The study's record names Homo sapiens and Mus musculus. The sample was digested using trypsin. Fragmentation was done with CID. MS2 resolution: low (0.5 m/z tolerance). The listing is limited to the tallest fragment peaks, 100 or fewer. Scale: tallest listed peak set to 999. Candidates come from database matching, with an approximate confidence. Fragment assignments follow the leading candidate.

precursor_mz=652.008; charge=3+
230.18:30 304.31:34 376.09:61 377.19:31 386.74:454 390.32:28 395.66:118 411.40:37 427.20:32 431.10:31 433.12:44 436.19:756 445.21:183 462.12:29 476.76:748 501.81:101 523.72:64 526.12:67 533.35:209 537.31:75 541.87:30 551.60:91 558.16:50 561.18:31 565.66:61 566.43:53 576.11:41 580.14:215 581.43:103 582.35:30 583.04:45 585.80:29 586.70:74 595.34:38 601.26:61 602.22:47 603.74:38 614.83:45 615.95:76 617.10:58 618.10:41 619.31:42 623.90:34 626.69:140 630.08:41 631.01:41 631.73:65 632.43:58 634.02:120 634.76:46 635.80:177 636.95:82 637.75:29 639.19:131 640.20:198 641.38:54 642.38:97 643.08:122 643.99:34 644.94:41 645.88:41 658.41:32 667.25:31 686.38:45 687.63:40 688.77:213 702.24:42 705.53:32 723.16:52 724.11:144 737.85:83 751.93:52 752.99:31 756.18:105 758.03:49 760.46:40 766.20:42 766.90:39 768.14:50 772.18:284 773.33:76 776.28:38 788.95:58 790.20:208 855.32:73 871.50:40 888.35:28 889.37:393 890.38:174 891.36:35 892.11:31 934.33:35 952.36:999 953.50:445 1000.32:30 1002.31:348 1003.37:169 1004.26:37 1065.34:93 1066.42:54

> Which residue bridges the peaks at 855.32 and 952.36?
The two peaks differ by 97.04; this matches proline (P), residue mass 97.05.

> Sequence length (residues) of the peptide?
A total of 15 residues.

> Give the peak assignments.
y4 = 526.12; y5 +I = 639.19; y7 +SE = 855.32; y8 +P = 952.36; y8++ = 476.76; y9 +L = 1065.34; y9++ = 533.35; b3 +[TMT6plex]-C[Carbamidomethyl]PA = 558.16; b5 +MT = 790.20; b5++ = 395.66; b6 +V = 889.37; b6++ = 445.21; b7 +L = 1002.31; b7++ = 501.81; b5-H2O or b12++ = 772.18; y8 isotope = 953.50; b7 isotope = 1003.37; y9 isotope = 1066.42

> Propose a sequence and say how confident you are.
[TMT6plex]-C[Carbamidomethyl]PAMTVLPSEIDVHR
Assignment confidence: very high, 99%

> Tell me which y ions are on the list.
y4, y5, y7, y8 and y9.

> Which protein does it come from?
Plexin-D1 (Plxnd1, Q3UH93, Mus musculus), residues 602 to 616.